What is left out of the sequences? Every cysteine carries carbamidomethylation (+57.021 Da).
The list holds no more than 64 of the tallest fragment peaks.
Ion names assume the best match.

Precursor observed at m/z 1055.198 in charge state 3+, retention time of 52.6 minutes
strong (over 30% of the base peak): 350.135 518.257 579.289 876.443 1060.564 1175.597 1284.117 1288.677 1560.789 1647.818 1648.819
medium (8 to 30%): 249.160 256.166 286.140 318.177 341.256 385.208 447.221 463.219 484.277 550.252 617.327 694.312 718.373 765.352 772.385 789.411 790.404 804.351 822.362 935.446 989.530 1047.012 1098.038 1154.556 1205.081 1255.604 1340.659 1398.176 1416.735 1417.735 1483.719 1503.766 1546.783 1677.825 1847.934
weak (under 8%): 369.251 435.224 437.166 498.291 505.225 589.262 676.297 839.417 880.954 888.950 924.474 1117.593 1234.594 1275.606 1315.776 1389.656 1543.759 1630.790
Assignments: y11 (1175.60); y5 (579.29); y25 2+ (1284.12); b3 (256.17); y14 (1417.74); y27 2+ (1398.18); y6 (694.31); y23 2+ (1205.08); a4 (341.26); y26 2+ (1340.66); y16 (1677.83); internal GID (286.14); internal VGID (385.21); y22 2+ (1154.56); b5 (484.28); y24 2+ (1255.60); y7 (765.35); y18 (1847.93); y15 (1546.78); y25-NH3 2+ (1275.61); y16 2+ (839.42); y27-NH3 2+ (1389.66); y17 2+ (888.95); y18 2+ (924.47); b4 (369.25)
Peptide candidates:
1. VVGIDLGTTNSCVAVMEGGKPTVIAN[Deamidated]AEGFR	confident
Modified residues: deamidation on N26
Chemical formula: C135H223N37O46S2
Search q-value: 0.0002
Protein match: Chaperone protein DnaK2 (dnaK2, P22358)
Residues: 4-34
Species: Synechocystis sp.
Observed mass: 3162.572 Da
Order not shown by the fragments: V1-G3, N10-V13, G18-K20, P21-I24, A27-R31

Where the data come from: The sample was sourced from Synechocystis sp. PCC 6803 substr. GT-I. Digestion protease: trypsin. Spectra from Q Exactive HF, fragmentation method HCD.